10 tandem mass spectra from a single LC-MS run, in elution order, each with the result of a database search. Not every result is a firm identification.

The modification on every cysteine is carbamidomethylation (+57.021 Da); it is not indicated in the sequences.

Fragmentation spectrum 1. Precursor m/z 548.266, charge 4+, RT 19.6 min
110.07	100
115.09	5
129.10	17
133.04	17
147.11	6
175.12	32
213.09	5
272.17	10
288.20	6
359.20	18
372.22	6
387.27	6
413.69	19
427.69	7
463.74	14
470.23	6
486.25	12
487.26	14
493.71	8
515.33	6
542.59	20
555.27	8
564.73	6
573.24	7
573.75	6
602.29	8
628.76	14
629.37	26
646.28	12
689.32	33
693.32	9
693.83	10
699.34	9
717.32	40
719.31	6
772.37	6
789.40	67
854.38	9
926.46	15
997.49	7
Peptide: WLHSHSGRPSATSSPDQPSR
Confidence: probable
PTMs: none | Molecular formula: C92H140N32O31 | Source protein: Phosphatidylinositol-3,5-bisphosphate 3-phosphatase MTMR3 (MTMR3, Q13615) | Organism: Homo sapiens
Fragment ions: [(110.07, "imm H"), (175.12, "y_1"), (272.17, "a_2"), (359.20, "y_3"), (470.23, "y_4-NH3"), (487.26, "y_4"), (602.29, "y_5"), (693.83, "b_13-H2O++"), (699.34, "y_6")]

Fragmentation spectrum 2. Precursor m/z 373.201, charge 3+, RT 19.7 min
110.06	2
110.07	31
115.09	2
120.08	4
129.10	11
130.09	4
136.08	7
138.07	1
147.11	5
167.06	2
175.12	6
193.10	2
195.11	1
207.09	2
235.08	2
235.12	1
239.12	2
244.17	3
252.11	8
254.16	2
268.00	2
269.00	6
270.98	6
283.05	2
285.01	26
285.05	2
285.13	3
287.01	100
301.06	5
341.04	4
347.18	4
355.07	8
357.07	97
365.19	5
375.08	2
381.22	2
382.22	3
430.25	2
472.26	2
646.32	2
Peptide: HNLQPFHPK
Confidence: confident
PTMs: none | Molecular formula: C52H76N16O12 | Source protein: Rap guanine nucleotide exchange factor 6 (RAPGEF6, Q8TEU7) | Organism: Homo sapiens
Fragment ions: [(110.07, "imm H"), (120.08, "imm F"), (129.10, "y_1-H2O"), (130.09, "y_1-NH3"), (147.11, "y_1"), (235.08, "b_2-NH3"), (244.17, "y_2"), (252.11, "b_2"), (347.18, "b_3-H2O"), (365.19, "b_3"), (381.22, "y_3")]

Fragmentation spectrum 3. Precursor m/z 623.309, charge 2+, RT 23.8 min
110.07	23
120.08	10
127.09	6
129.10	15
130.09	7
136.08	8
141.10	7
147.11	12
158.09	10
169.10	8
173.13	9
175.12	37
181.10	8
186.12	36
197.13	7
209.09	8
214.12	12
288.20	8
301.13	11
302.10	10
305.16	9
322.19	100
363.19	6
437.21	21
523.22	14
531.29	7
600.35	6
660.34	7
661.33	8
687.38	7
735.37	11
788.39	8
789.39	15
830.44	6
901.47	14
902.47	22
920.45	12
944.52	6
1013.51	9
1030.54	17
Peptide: EPVGQIVCTDK
Confidence: probable
PTMs: only the fixed ones | Molecular formula: C52H88N14O19S | Source protein: WD repeat and FYVE domain-containing protein 3 (WDFY3, Q8IZQ1) | Organism: Homo sapiens
Fragment ions: [(129.10, "y_1-H2O"), (130.09, "y_1-NH3"), (147.11, "y_1"), (209.09, "b_2-H2O"), (363.19, "y_3"), (523.22, "y_4"), (735.37, "y_6"), (920.45, "y_8")]

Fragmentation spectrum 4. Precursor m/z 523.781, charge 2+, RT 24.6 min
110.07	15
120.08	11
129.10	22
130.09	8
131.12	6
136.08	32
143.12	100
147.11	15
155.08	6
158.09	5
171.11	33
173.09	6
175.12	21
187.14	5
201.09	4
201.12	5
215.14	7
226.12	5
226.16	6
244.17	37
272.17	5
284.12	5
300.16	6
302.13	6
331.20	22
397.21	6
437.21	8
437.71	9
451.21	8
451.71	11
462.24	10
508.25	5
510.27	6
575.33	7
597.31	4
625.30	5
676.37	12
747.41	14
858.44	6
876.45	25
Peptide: AVEATLMSPK
Confidence: confident
PTMs: none | Molecular formula: C45H79N11O15S | Source protein: Teneurin-3 (TENM3, Q9P273) | Organism: Homo sapiens
Fragment ions: [(129.10, "y_1-H2O"), (130.09, "y_1-NH3"), (143.12, "a_2"), (147.11, "y_1"), (155.08, "internal AT-H2O"), (171.11, "b_2"), (173.09, "internal AT"), (187.14, "internal TL-CO"), (201.09, "internal EA"), (215.14, "internal TL"), (226.16, "y_2-H2O"), (244.17, "y_2"), (284.12, "internal EAT-H2O"), (300.16, "b_3"), (302.13, "internal EAT"), (331.20, "y_3"), (462.24, "y_4"), (575.33, "y_5"), (676.37, "y_6"), (747.41, "y_7"), (858.44, "y_8-H2O"), (876.45, "y_8")]

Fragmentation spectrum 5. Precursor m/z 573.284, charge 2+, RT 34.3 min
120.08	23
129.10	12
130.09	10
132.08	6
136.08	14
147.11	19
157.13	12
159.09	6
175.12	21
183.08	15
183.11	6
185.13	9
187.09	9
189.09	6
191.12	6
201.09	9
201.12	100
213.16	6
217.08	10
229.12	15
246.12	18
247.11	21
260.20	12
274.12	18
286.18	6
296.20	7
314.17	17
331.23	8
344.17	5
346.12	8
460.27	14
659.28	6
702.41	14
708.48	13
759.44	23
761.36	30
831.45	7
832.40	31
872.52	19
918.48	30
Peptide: [Acetyl]-SALAGEDVWR
Confidence: confident
PTMs: acetylation on the N-terminus | Molecular formula: C50H76N14O17 | Source protein: LIM domain kinase 2 (LIMK2, P53671) | Organism: Homo sapiens
Fragment ions: [(159.09, "imm W"), (175.12, "y_1"), (183.08, "b_2-H2O"), (201.09, "b_2"), (286.18, "a_3"), (314.17, "b_3"), (344.17, "y_2-NH3"), (460.27, "y_3"), (761.36, "y_6"), (832.40, "y_7")]
Likely interfering peptide: DLSEELEALK (2+), giving y_1 147.11, b_2 229.12, y_2 260.20, y_3 331.23, y_6 702.41, y_7 831.45, y_8 918.48

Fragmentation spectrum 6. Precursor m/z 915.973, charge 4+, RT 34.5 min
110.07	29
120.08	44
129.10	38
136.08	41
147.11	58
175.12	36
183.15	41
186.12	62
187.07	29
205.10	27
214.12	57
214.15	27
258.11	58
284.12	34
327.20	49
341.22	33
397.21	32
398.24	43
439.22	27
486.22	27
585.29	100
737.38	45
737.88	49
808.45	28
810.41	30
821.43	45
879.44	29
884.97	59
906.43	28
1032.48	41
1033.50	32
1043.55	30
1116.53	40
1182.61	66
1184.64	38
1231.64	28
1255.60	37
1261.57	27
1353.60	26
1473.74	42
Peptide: NVLAVETVPGELVGEQAANQPAPGHPNSINFYSLK
Confidence: possible
Fragment ions: [(110.07, "imm H"), (120.08, "imm F"), (129.10, "y_1-H2O"), (136.08, "imm Y"), (147.11, "y_1"), (186.12, "a_2"), (214.12, "b_2"), (284.12, "internal PGE"), (327.20, "b_3"), (397.21, "internal PGEL"), (398.24, "b_4"), (737.38, "y_13++"), (737.88, "y_13++ M+1"), (808.45, "b_8-H2O"), (821.43, "y_15++"), (1182.61, "y_10"), (1231.64, "b_25-NH3++"), (1473.74, "y_13")]

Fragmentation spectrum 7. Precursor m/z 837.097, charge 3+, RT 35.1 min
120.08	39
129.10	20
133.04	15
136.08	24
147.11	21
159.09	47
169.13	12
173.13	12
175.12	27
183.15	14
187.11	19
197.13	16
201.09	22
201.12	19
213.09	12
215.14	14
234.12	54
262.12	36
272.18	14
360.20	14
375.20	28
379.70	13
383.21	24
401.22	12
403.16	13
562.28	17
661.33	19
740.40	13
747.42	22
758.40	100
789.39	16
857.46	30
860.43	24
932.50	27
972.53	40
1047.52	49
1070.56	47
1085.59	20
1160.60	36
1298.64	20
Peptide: AELPPPYTAIASPDASGIPVINCR
Confidence: probable
PTMs: only the fixed ones | Molecular formula: C111H177N29O35S | Source protein: Type 2 phosphatidylinositol 4,5-bisphosphate 4-phosphatase (PIP4P2, Q8N4L2) | Organism: Homo sapiens
Fragment ions: [(133.04, "imm C(cam)"), (136.08, "imm Y"), (175.12, "y_1"), (201.09, "b_2"), (379.70, "y_6++"), (562.28, "y_4"), (758.40, "y_6"), (1298.64, "y_12")]
Likely interfering peptide: NFINNPLAQADWAAK (2+), giving y_1 147.11, b_2 262.12, b_3 375.20, y_6 661.33, y_7 789.39, y_8 860.43, y_10 1070.56

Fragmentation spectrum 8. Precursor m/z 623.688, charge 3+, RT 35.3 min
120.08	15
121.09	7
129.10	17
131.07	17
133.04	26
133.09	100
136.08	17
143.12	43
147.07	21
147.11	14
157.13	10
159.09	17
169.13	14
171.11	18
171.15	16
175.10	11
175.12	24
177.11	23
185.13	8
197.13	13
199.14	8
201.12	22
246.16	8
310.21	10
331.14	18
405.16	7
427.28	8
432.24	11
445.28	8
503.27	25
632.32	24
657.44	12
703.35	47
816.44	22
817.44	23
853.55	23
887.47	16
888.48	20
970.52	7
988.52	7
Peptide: VVTSEALCGVPVLVLANK
Confidence: probable
PTMs: only the fixed ones | Molecular formula: C83H145N21O25S | Source protein: ADP-ribosylation factor-related protein 1 (ARFRP1, Q13795) | Organism: Homo sapiens
Fragment ions: [(129.10, "y_1-H2O"), (133.04, "imm C(cam)"), (147.11, "y_1"), (171.15, "a_2"), (199.14, "b_2"), (427.28, "y_8++"), (445.28, "y_4"), (657.44, "y_6"), (853.55, "y_8")]
Likely interfering peptide: AVCMLSNTTAIAEAWAR (3+), giving b_2 171.11, y_1 175.12, y_2 246.16, b_3 331.14, y_4 503.27, y_5 632.32, y_6 703.35, y_7 816.44, y_8 887.47, y_9 988.52

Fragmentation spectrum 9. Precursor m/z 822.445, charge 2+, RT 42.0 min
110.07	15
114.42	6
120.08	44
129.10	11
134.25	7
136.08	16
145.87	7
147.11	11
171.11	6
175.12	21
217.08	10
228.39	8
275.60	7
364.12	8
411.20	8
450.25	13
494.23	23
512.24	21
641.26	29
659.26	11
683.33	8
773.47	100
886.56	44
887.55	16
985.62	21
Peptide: [Gln->pyro-Glu]-QLADTM[Oxidation]VLPIIQFR
Confidence: probable
PTMs: cyclisation to pyroglutamate on the N-terminus and oxidation on M6 | Molecular formula: C75H122N18O21S | Source protein: DCC-interacting protein 13-beta (APPL2, Q8NEU8) | Organism: Homo sapiens
Fragment ions: [(120.08, "imm F"), (175.12, "y_1"), (217.08, "internal DT"), (364.12, "internal DTM[Oxidation]"), (450.25, "y_3"), (494.23, "b_5-H2O"), (512.24, "b_5"), (641.26, "b_6-H2O"), (659.26, "b_6"), (773.47, "y_6"), (886.56, "y_7"), (985.62, "y_8")]

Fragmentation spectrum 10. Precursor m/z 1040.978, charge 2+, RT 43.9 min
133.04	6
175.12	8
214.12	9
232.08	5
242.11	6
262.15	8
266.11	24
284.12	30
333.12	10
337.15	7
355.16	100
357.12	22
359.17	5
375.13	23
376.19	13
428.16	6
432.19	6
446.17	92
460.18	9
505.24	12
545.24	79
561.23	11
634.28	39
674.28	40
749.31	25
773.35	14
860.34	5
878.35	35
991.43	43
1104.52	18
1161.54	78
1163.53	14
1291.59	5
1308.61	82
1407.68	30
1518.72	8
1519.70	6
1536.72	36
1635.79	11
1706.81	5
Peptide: [Acetyl]-ATCAVEVFGLLEDEENSR
Confidence: confident
PTMs: acetylation on the N-terminus | Molecular formula: C87H137N23O34S | Source protein: Isoform 4 of E3 ubiquitin-protein ligase NEDD4 (NEDD4, P46934-4) | Organism: Homo sapiens
Fragment ions: [(133.04, "imm C(cam)"), (175.12, "y_1"), (232.08, "internal CA"), (262.15, "y_2"), (333.12, "internal TCA"), (357.12, "b_3-H2O"), (359.17, "y_3-NH3"), (375.13, "b_3"), (376.19, "y_3"), (428.16, "b_4-H2O"), (432.19, "internal TCAV"), (446.17, "b_4"), (460.18, "internal CAVE"), (505.24, "y_4"), (545.24, "b_5"), (634.28, "y_5"), (674.28, "b_6"), (749.31, "y_6"), (773.35, "b_7"), (860.34, "y_7-H2O"), (878.35, "y_7"), (991.43, "y_8"), (1104.52, "y_9"), (1161.54, "y_10"), (1291.59, "y_11-NH3"), (1308.61, "y_11"), (1407.68, "y_12"), (1518.72, "y_13-H2O"), (1519.70, "y_13-NH3"), (1536.72, "y_13"), (1635.79, "y_14"), (1706.81, "y_15")]

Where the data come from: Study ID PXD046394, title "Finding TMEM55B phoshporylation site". Organism: Homo sapiens. The sample: strain: U2OS; material: cells; genotype: TMEM55B wild type-GFP expression (adenovirus); treatment: sodium arsenite; dose: 300 µM; time: 2 h; extract: GFP pull-down, gel band, chymotrypsin digest. Tandem mass spectra were obtained on Orbitrap Fusion Lumos by means of HCD fragmentation.